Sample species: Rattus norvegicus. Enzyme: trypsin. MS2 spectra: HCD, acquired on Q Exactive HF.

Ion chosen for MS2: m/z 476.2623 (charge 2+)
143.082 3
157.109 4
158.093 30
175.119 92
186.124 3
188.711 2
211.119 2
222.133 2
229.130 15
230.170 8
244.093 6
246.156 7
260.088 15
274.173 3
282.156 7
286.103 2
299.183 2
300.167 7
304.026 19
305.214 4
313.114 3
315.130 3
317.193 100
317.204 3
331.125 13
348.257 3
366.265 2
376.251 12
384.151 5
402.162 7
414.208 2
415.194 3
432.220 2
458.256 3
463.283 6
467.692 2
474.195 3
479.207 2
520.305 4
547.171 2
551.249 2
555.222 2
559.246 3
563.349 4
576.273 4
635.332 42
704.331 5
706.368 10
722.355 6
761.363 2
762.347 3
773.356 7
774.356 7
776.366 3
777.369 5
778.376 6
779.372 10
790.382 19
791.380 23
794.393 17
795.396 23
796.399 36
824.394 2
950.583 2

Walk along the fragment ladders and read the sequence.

For precursor m/z 476.2623 and charge 2+: neutral mass 950.510 Da.

For the y series, read from the C-terminus and start from water plus a proton (19.018):
y1 175.119: +156.101 = R
y2 246.156: +71.037 = A
y3 317.193: +71.037 = A
y4 432.220: +115.027 = D
y6 576.273: +144.053 = possibly G + S
Final y -> MH+: 375.24 = A with the terminal +304.21

b series read N-terminus first; origin at a proton (1.007):
b1 376.251: +375.244 = A with the terminal +304.21
b2 463.283: +87.032 = S
b3 520.305: +57.022 = G
b4 635.332: +115.027 = D
b5 706.368: +71.036 = A
The last b ion falls 227.14 short of MH+ minus water, which corresponds to possibly A + R, or L/I + N, or Q + V

Match: (+304.21)-ASGDAAR, calculated mass 950.511 Da.

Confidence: 99%
What each peak is: 317.19 -> y(3), 175.12 -> y(1), 635.33 -> b(4), 158.09 -> y(1)-NH3, 229.13 -> y(2)-NH3, 260.09 -> int. SGD, 331.13 -> int. SGDA, 376.25 -> b(1), 706.37 -> b(5), 246.16 -> y(2), 300.17 -> y(3)-NH3, 244.09 -> int. GDA, 463.28 -> b(2), 157.11 -> y(1)-H2O, 305.21 -> tag ion, 576.27 -> y(6), 520.31 -> b(3), 143.08 -> int. AA, 559.25 -> y(6)-NH3, 415.19 -> y(4)-NH3, 348.26 -> a(1), 315.13 -> int. GDAA, 432.22 -> y(4), 414.21 -> y(4)-H2O, 299.18 -> y(3)-H2O